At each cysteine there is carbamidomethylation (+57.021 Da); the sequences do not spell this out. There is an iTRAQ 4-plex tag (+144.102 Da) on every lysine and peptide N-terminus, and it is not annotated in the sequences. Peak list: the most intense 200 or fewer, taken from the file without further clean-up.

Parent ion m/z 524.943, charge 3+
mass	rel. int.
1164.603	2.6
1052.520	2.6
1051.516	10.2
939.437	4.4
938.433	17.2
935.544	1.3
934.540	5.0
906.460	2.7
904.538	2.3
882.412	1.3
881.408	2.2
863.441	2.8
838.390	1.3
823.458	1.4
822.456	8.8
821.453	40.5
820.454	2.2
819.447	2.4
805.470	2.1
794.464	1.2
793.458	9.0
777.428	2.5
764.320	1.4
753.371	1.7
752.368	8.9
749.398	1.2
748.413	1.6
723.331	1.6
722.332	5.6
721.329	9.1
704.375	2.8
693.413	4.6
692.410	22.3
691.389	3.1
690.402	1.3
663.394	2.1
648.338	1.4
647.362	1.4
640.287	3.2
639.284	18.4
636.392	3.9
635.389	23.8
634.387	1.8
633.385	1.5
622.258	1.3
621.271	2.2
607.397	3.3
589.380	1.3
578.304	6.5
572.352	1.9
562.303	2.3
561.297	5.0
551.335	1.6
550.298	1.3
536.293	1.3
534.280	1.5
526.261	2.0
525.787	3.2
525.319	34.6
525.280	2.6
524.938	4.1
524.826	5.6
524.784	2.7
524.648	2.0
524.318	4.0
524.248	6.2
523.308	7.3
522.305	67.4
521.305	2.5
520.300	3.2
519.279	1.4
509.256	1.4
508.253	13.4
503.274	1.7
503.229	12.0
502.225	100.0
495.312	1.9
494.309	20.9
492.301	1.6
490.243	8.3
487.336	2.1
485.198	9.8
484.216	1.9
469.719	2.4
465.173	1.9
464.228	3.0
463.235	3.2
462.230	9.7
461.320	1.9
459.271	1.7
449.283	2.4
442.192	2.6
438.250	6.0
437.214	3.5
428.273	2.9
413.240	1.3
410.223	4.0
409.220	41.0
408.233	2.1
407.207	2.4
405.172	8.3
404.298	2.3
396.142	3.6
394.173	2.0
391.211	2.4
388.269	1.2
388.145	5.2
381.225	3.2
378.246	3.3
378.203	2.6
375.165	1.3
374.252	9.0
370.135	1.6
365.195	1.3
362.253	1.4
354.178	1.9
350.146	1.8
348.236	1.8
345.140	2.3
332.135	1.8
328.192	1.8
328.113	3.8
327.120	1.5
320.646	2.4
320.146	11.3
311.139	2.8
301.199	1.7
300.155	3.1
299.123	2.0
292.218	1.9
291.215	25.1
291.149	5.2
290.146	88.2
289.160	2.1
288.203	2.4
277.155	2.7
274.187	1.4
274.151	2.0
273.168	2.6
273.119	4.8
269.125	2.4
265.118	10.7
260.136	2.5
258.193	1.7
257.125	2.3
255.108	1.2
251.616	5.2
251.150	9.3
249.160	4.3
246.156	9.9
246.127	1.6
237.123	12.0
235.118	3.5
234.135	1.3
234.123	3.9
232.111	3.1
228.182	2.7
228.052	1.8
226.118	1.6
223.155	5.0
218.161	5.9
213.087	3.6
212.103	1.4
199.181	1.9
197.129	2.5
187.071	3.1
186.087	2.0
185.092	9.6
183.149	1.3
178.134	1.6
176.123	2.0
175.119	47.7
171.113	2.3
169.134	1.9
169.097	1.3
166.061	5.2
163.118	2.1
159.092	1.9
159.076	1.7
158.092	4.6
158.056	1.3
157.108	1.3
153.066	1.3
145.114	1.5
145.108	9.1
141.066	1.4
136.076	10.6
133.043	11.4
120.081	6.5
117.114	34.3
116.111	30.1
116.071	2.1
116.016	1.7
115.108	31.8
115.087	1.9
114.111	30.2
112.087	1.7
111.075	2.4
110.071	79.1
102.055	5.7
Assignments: 175.119: y(1); 290.146: y(2); 405.172: y(3); 502.225: y(4); 251.616: y(4) 2+; 639.284: y(5); 320.146: y(5) 2+; 752.368: y(6); 881.408: y(7); 938.433: y(8); 469.719: y(8) 2+; 1051.516: y(9); 1164.603: y(10); 246.156: b(1); 409.220: b(2); 522.305: b(3); 635.389: b(4); 692.410: b(5); 821.453: b(6); 934.540: b(7); 157.108: y(1)-H2O; 158.092: y(1)-NH3; 273.119: y(2)-NH3; 388.145: y(3)-NH3; 484.216: y(4)-H2O; 485.198: y(4)-NH3; 621.271: y(5)-H2O; 622.258: y(5)-NH3; 311.139: y(5)-H2O 2+; 391.211: b(2)-H2O; 218.161: a(1); 381.225: a(2); 494.309: a(3); 607.397: a(4); 793.458: a(6); 159.076: internal GE-CO; 171.113: internal IG; 185.092: internal PD-CO; 187.071: internal GE; 213.087: internal PD; 223.155: internal LH-CO; 235.118: internal HP; 249.160: internal YI-CO; 251.150: internal LH; 277.155: internal YI; 300.155: internal IGE; 328.113: internal PDD; 350.146: internal HPD; 413.240: internal IIGE; 437.214: internal GELH; 465.173: internal HPDD; 102.055: immonium E; 110.071: immonium H; 112.087: immonium R-NH3; 136.076: immonium Y; 145.108: cleaved tag; 114.111: tag reporter; 115.108: tag reporter; 116.111: tag reporter; 117.114: tag reporter; 111.075: immonium H 13C; 176.123: y(1) 13C; 291.149: y(2) 13C; 320.646: y(5) 2+ 13C; 410.223: b(2) 13C; 495.312: a(3) 13C; 503.229: y(4) 13C; 523.308: b(3) 13C; 636.392: b(4) 13C; 640.287: y(5) 13C; 693.413: b(5) 13C; 753.371: y(6) 13C; 794.464: a(6) 13C; 822.456: b(6) 13C; 823.458: b(6) 13C2; 882.412: y(7) 13C; 935.544: b(7) 13C; 939.437: y(8) 13C; 1052.520: y(9) 13C
Best match: TYIIGELHPDDR
Conf.: secure
Formula: C67[13C]3H109N18[15N]O22
Theoretical neutral mass: 1571.8066 Da
Matched intensity: 71%
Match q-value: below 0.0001
Protein: Cytochrome b5 (Cyb5a, P56395)
Taxon: Mus musculus

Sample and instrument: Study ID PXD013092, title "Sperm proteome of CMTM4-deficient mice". Species sampled: Mus musculus. The proteins were cleaved with trypsin. Analysis was carried out on Q Exactive.